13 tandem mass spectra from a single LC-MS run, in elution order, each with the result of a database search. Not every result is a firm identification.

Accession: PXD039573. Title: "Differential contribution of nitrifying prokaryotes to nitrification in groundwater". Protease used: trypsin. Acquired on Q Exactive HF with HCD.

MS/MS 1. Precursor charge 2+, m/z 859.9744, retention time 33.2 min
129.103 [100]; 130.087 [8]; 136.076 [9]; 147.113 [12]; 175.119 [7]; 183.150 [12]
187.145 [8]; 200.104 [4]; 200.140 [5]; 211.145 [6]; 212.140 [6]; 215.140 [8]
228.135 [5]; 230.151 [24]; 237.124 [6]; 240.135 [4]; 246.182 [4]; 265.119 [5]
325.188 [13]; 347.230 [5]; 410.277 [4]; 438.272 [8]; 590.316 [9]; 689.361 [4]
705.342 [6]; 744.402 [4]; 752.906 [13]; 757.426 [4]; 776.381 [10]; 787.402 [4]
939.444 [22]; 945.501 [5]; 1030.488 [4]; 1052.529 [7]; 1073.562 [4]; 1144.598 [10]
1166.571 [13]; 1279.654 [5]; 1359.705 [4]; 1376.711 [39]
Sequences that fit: unknown
Observed mass: 1717.934 Da

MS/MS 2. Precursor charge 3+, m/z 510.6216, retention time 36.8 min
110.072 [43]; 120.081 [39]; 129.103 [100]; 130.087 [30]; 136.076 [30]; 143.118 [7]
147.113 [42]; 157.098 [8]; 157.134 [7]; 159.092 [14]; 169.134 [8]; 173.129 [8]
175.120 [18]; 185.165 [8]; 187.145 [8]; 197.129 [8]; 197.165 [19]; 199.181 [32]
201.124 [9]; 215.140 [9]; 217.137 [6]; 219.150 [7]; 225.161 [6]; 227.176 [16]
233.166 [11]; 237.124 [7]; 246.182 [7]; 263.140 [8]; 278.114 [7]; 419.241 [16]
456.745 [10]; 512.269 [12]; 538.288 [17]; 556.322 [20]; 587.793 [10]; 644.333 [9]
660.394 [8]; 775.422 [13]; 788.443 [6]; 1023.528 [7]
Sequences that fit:
* KIIFDHDALETVK with an M+1 precursor 0.99
Calculated monoisotopic mass: 1527.8297 Da
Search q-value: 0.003
Observed mass: 1528.843 Da (M+1 peak)
Interpreted peaks: 147.113 (y1); 246.182 (y2); 660.394 (y6); 775.422 (y7); 456.745 (y8 2+); 587.793 (y10 2+); 644.333 (y11 2+); 129.103 (y1-H2O); 130.087 (y1-NH3); 225.161 (b2-NH3); 169.134 (b3-H2O 2+); 110.072 (H immonium); 120.081 (F immonium)

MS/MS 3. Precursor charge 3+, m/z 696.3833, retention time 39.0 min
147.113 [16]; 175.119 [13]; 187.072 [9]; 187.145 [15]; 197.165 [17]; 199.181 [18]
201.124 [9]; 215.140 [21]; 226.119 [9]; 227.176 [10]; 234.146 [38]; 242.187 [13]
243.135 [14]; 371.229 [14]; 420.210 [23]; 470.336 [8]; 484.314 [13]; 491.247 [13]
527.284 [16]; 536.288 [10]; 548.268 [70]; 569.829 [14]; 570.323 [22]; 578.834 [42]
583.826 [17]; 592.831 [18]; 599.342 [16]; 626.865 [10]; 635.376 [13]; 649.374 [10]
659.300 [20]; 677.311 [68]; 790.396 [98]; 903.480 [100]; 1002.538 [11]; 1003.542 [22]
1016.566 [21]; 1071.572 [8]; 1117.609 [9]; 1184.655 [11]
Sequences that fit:
* KIEIDKENTITIE[Methyl]GLGDGK 0.20
* KIEIDKENTTIIEGLGD[Methyl]GK 0.10
* KIEIDKENTTIIE[Methyl]GLGDGK 0.05
* other 0.65
Observed mass: 2086.128 Da
Interpreted peaks, taking the likeliest candidate: 147.113 (y1); 903.480 (y9); 1016.566 (y10); 1117.609 (y11); 242.187 (b2); 371.229 (b3); 484.314 (b4); 599.342 (b5); 1071.572 (b9); 536.288 (b9 2+); 1184.655 (b10); 592.831 (b10 2+); 234.146 (b4-NH3 2+); 527.284 (b9-H2O 2+); 583.826 (b10-H2O 2+)

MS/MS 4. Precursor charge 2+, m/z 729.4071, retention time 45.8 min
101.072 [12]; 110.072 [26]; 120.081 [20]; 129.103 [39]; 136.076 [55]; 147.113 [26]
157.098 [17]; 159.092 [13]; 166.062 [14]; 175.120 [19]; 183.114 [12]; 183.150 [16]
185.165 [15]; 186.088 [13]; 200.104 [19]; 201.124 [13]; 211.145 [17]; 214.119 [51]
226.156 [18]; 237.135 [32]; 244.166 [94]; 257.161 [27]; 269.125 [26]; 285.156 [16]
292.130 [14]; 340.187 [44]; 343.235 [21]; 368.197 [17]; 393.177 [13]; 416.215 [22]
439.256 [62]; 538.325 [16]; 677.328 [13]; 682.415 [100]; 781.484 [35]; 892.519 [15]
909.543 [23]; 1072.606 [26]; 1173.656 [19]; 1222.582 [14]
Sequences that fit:
* VGGATYQVPVE[Methyl]VPK 0.85
* other 0.15
Calculated monoisotopic mass: 1456.7926 Da
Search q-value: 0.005
Observed mass: 1456.800 Da
Interpreted peaks: 147.113 (y1); 244.166 (y2); 343.235 (y3); 682.415 (y6); 781.484 (y7); 909.543 (y8); 1072.606 (y9); 1173.656 (y10); 157.098 (b2); 214.119 (b3); 285.156 (b4); 677.328 (b7); 226.156 (y2-H2O); 892.519 (y8-NH3); 368.197 (b5-H2O); 129.103 (a2); 257.161 (a4); 186.088 (internal-GGA); 292.130 (internal-YQ); 340.187 (internal-PVE[Methyl]); 393.177 (internal-TYQ); 439.256 (internal-VPVE[Methyl]); 101.072 (Q immonium); 136.076 (Y immonium)

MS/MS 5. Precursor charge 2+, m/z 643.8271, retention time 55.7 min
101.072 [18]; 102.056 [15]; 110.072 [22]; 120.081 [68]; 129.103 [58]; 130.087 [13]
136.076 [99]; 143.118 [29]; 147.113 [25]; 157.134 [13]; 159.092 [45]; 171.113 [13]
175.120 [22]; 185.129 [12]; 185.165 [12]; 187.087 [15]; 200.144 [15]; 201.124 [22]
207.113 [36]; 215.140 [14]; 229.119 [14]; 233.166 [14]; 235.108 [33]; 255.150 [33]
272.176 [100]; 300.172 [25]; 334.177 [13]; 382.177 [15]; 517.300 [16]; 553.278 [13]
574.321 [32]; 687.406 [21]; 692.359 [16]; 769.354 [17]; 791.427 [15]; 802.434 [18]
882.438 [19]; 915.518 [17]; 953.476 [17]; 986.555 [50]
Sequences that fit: unknown
Observed mass: 1285.640 Da

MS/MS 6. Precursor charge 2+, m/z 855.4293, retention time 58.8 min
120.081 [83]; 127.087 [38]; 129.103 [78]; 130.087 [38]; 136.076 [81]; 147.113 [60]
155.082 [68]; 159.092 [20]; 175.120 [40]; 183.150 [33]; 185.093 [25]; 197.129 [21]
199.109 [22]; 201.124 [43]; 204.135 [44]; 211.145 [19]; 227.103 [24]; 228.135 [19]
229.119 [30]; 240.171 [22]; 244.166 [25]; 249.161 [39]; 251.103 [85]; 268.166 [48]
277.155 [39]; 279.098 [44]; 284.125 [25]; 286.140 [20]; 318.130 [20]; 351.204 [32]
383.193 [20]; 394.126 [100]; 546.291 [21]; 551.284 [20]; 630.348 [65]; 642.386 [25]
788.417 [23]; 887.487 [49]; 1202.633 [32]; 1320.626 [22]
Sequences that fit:
* DYDIDTVVEITNSPK with an M+1 precursor 0.90
Calculated monoisotopic mass: 1707.8203 Da
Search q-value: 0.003
Observed mass: 1708.844 Da (M+1 peak)
Interpreted peaks: 147.113 (y1); 244.166 (y2); 546.291 (y5); 788.417 (y7); 887.487 (y8); 1202.633 (y11); 279.098 (b2); 394.126 (b3); 129.103 (y1-H2O); 130.087 (y1-NH3); 251.103 (a2); 136.076 (Y immonium)

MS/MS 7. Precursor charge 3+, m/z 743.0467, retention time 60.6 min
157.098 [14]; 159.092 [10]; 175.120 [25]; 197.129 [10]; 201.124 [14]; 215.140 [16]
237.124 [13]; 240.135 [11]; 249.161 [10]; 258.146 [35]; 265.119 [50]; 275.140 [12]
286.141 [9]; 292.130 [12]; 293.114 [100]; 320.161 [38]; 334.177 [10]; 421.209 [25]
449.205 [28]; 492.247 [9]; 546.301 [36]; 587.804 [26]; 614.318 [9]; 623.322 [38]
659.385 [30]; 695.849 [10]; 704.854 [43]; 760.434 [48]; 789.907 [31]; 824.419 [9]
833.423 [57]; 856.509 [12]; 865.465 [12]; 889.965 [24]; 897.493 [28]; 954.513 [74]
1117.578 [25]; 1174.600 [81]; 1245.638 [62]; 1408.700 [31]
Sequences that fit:
* GVYEISGLYAGYGHTLGNSLR 0.99
Calculated monoisotopic mass: 2226.1069 Da
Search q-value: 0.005
Observed mass: 2226.118 Da
Termini: one end was not made by the enzyme
Interpreted peaks: 175.120 (y1); 546.301 (y5); 659.385 (y6); 760.434 (y7); 897.493 (y8); 954.513 (y9); 1117.578 (y10); 1174.600 (y11); 587.804 (y11 2+); 1245.638 (y12); 623.322 (y12 2+); 1408.700 (y13); 704.854 (y13 2+); 789.907 (y15 2+); 833.423 (y16 2+); 889.965 (y17 2+); 157.098 (b2); 320.161 (b3); 449.205 (b4); 614.318 (y12-H2O 2+); 695.849 (y13-H2O 2+); 824.419 (y16-H2O 2+); 421.209 (a4); 197.129 (internal-TL-H2O); 201.124 (internal-IS); 215.140 (internal-TL); 240.135 (internal-ISG-H2O); 258.146 (internal-ISG); 265.119 (internal-YE-CO); 292.130 (internal-YAG); 293.114 (internal-YE); 334.177 (internal-GLY)

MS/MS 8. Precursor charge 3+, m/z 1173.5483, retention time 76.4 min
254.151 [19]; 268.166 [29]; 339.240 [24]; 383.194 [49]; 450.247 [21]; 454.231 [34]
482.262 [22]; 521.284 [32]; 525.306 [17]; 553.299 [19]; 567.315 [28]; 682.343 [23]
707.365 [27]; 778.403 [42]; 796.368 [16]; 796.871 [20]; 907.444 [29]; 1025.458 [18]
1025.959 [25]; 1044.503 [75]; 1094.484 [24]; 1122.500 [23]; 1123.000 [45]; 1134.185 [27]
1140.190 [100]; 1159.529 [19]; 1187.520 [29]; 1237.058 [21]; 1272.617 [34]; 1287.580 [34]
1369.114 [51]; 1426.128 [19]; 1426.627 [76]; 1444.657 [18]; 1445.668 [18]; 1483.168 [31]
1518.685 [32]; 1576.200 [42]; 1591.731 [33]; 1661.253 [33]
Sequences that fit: none found
Observed mass: 3517.623 Da

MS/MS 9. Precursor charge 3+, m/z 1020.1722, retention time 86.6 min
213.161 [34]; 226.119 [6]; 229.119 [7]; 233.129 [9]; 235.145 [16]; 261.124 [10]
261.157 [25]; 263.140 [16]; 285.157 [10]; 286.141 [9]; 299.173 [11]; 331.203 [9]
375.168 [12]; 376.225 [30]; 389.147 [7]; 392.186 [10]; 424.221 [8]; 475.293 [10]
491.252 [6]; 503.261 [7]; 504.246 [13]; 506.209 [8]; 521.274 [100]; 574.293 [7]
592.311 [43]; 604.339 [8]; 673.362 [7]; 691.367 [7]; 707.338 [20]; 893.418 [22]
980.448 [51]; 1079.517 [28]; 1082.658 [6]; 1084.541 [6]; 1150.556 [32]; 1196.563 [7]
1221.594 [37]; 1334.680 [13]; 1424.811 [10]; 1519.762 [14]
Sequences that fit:
* LVFVESPYM[Oxidation]NWGVGQLAAVSWDAPYNK with an M+1 precursor 0.98
Calculated monoisotopic mass: 3056.4742 Da
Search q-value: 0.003
Observed mass: 3057.495 Da (M+1 peak)
Interpreted peaks: 261.157 (y2); 424.221 (y3); 521.274 (y4); 592.311 (y5); 707.338 (y6); 893.418 (y7); 980.448 (y8); 1079.517 (y9); 1150.556 (y10); 1221.594 (y11); 1334.680 (y12); 1519.762 (y14); 213.161 (b2); 1196.563 (b10); 503.261 (y4-H2O); 504.246 (y4-NH3); 229.119 (internal-VE); 233.129 (internal-PY-CO); 261.124 (internal-PY); 285.157 (internal-VGQ); 299.173 (internal-GQL); 375.168 (internal-PYN); 389.147 (internal-SWD)

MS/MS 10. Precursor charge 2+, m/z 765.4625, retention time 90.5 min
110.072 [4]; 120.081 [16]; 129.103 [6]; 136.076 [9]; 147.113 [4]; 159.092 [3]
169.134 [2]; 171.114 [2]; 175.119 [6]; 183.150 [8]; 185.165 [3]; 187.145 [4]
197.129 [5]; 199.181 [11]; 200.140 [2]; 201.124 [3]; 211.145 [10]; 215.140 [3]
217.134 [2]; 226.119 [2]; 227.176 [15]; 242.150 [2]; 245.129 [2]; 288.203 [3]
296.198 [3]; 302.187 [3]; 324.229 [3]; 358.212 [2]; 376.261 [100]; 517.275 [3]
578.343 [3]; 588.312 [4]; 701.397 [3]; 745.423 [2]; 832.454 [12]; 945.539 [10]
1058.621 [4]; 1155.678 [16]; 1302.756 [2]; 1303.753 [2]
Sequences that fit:
* ILFPLISSLQELR with an M+1 precursor 0.99
Calculated monoisotopic mass: 1527.9025 Da
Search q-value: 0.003
Observed mass: 1528.910 Da (M+1 peak)
Interpreted peaks: 175.119 (y1); 288.203 (y2); 745.423 (y6); 832.454 (y7); 945.539 (y8); 1058.621 (y9); 1155.678 (y10); 578.343 (y10 2+); 1302.756 (y11); 227.176 (b2); 199.181 (a2); 324.229 (internal-PLI); 358.212 (internal-LFP); 120.081 (F immonium); 1303.753 (y11 iso1)

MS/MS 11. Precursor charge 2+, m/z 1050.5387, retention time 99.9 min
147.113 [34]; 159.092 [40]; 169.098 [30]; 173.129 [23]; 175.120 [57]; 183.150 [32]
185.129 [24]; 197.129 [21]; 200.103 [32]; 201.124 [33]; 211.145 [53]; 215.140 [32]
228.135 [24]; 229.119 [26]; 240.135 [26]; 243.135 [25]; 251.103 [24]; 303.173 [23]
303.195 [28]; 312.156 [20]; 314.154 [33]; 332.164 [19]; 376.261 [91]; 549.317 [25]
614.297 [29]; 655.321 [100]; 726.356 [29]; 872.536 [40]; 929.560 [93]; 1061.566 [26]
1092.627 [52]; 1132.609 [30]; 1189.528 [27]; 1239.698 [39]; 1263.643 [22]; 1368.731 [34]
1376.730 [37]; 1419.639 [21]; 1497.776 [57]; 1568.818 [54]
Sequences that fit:
* MSIAQAEEFYGPLINIFR with an M+1 precursor 0.95
Calculated monoisotopic mass: 2098.0557 Da
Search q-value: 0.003
Observed mass: 2099.063 Da (M+1 peak)
Interpreted peaks: 175.120 (y1); 549.317 (y4); 872.536 (y7); 929.560 (y8); 1092.627 (y9); 1239.698 (y10); 1368.731 (y11); 1497.776 (y12); 1568.818 (y13); 332.164 (b3); 314.154 (b3-H2O)

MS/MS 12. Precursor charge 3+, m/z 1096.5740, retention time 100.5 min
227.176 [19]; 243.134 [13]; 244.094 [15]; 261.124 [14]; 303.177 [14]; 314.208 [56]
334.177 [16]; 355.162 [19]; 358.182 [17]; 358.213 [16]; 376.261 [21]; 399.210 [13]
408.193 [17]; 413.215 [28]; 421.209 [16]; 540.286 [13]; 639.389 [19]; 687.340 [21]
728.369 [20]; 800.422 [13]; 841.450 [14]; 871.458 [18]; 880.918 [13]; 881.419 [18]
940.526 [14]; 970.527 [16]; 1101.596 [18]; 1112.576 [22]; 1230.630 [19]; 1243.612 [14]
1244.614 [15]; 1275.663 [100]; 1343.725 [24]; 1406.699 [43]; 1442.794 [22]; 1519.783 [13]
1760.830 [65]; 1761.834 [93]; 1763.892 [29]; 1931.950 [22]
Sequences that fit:
* SILLEPIM[Oxidation]SLEIAVPEQYMGDVISEIHSR with an M+2 precursor 0.90
Calculated monoisotopic mass: 3284.6673 Da
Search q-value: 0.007
Observed mass: 3286.700 Da (M+2 peak)
Interpreted peaks: 399.210 (y3); 728.369 (y6); 841.450 (y7); 940.526 (y8); 1112.576 (y10); 1243.612 (y11); 1760.830 (y15); 880.918 (y15 2+); 314.208 (b3); 355.162 (internal-PEQ); 358.182 (internal-PIM[Oxidation]); 687.340 (internal-PIM[Oxidation]SLE); 881.419 (y15 2+ iso1); 1244.614 (y11 iso1); 1761.834 (y15 iso1)

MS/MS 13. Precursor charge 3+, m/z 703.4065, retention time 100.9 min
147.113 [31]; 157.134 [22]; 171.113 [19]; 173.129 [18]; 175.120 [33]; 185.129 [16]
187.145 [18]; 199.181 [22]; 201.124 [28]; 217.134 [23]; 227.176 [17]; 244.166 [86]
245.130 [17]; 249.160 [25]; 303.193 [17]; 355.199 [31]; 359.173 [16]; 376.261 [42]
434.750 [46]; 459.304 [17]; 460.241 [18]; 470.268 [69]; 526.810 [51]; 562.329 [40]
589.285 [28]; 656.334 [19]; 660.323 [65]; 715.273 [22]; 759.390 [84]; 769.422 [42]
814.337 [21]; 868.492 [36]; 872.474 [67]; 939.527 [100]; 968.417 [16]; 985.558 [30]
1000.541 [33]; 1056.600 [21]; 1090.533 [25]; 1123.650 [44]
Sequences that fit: none found
Observed mass: 2107.198 Da